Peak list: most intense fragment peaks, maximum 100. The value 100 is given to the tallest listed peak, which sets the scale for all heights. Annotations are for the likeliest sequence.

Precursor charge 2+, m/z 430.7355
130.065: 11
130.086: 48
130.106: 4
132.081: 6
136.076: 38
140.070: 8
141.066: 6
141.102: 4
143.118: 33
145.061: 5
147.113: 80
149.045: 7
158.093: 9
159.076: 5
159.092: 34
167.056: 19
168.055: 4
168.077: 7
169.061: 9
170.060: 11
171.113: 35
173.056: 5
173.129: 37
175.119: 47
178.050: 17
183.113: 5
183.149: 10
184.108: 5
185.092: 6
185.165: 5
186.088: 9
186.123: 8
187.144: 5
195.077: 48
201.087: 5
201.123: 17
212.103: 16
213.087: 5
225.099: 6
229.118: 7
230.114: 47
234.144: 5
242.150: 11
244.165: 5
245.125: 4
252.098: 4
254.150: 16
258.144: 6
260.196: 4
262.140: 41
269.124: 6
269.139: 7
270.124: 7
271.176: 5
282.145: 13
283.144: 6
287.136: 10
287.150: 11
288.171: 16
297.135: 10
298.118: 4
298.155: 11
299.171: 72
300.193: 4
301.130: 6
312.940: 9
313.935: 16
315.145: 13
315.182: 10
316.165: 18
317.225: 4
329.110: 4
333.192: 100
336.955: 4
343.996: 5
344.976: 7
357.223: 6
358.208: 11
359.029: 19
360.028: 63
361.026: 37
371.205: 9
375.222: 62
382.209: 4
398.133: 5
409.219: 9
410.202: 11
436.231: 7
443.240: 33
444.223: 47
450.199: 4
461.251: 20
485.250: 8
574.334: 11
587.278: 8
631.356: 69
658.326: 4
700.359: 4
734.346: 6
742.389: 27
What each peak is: y(1)-NH3 (130.086), y(1) (147.113), Imm-W (159.092), b(2)-H2O (212.103), b(2)-NH3 (213.087), b(2) (230.114), b(3)-H2O (269.124), b(3) (287.136), internal QGI (299.171), y(2)-H2O (315.182), y(2)-NH3 (316.165), y(2) (333.192), b(4)-H2O (382.209), y(3)-H2O (443.240), y(3)-NH3 (444.223), y(3) (461.251), internal GIQW (485.250), y(4) (574.334), y(5) (631.356), y(6)-NH3 (742.389)
Suggested sequence: TQGIQWK 99%
Modified residues: none
Share of listed intensity explained: 40%
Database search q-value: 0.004
Protein: Calpain-2 catalytic subunit (CAPN2, F6PGW8)
Order taken from the database: T1-Q2

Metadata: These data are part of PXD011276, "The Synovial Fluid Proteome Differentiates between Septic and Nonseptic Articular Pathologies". The sample is from Equus caballus. Experimental condition: material: synovial fluid; health: osteoarthritis; extract: ProteoMiner low-abundance protein enrichment, on-bead tryptic digest. The protease used was trypsin. The data come from Q Exactive.